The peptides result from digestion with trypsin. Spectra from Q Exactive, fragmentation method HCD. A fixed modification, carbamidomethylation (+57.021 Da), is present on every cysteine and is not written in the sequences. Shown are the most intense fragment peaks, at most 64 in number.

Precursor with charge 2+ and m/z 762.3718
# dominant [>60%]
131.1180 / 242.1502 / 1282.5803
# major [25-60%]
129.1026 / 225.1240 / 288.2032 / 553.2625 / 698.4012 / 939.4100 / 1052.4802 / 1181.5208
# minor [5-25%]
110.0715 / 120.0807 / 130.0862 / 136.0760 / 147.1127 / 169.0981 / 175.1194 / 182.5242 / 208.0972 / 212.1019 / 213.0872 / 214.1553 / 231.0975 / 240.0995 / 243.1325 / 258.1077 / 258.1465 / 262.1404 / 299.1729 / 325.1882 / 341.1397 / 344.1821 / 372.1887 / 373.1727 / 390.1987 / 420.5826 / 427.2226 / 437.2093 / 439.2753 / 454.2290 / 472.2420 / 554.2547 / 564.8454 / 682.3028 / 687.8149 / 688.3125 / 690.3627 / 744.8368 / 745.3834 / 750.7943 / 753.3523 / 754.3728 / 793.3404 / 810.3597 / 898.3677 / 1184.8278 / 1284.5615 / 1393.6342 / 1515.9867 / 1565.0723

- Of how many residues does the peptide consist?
  It contains 12 residues.

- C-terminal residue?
  Residue: lysine (K).

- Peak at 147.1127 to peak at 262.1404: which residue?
  The distance between the peaks is 115.0277, which fits the residue mass of aspartate (D), 115.0269.

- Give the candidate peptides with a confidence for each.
  LQTELEQEYQDK
Confidence: 0.99

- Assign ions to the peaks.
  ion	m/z
y1-18	129.1026
y1-17	130.0862
imm(Y)	136.0760
y1	147.1127
internal-TE-18	213.0872
a2	214.1553
b2-17	225.1240
internal-TE	231.0975
internal-EQ-18	240.0995
b2	242.1502
internal-EL	243.1325
internal-EQ	258.1077
y2	262.1404
b3-18	325.1882
internal-TEL	344.1821
y3-18	372.1887
y3-17	373.1727
y3	390.1987
b4-18	454.2290
b4	472.2420
y4	553.2625
y5	682.3028
parent-18^2+	753.3523
y6-17	793.3404
y6	810.3597
y7	939.4100
y8	1052.4802
y9	1181.5208
y10	1282.5803

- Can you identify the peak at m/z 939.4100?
  m/z 939.4100 is due to y7, that is, the last 7 residues (EQEYQDK), charge 1+.

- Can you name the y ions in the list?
  y1, y2, y3, y4, y5, y6, y7, y8, y9 and y10.

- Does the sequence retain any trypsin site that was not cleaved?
  It has none.